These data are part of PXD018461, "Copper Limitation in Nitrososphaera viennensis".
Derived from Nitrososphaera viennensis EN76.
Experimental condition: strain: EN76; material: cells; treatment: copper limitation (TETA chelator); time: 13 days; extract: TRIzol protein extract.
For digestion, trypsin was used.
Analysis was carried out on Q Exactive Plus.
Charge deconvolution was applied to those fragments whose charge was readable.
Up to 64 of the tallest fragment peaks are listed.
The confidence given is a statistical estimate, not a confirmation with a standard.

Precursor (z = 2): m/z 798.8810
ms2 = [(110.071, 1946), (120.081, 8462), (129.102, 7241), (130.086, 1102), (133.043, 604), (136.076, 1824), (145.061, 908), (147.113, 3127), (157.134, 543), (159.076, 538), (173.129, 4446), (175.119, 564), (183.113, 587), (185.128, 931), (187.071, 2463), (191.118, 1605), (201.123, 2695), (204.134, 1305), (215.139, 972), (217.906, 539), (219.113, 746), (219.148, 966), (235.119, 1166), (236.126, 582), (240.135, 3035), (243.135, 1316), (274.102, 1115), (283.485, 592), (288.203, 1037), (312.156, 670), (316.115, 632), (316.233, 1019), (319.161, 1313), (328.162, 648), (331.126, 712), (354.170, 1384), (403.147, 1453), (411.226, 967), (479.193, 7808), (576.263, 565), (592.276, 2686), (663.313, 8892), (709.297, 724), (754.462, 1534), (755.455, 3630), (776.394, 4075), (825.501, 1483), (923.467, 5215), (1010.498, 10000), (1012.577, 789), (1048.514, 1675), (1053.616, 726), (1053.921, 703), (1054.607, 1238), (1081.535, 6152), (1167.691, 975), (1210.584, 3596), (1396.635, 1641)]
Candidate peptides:
1. LSGEEASFIALC(cam)DGK (0.99)
Modifications: carbamidomethylation on C12 | Monoisotopic mass: 1595.7501 Da | Share of listed intensity explained: 74% | Backbone bonds with an ion: 12 of 14 | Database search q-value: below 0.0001 | From protein: Phosphoribosylamine--glycine ligase (purD, A0A060HHQ0) | Protein positions: 236-250 | Order not fixed by the main ion series: L1-S2, G3-E4
What each peak is:
120.081,immonium F
129.102,y(1)-H2O
130.086,y(1)-NH3
133.043,immonium C(cam)
145.061,SG internal
147.113,y(1)
157.134,IA-CO internal
159.076,AS internal
173.129,a(2)
183.113,b(2)-H2O
185.128,IA internal
187.071,GE internal
201.123,b(2)
204.134,y(2)
240.135,b(3)-H2O
274.102,SGE internal
316.115,GEE internal
319.161,y(3)
403.147,SGEE internal
479.193,y(4)
592.276,y(5)
663.313,y(6)
776.394,y(7)
923.467,y(8)
1010.498,y(9)
1081.535,y(10)
1210.584,y(11)
1396.635,y(13)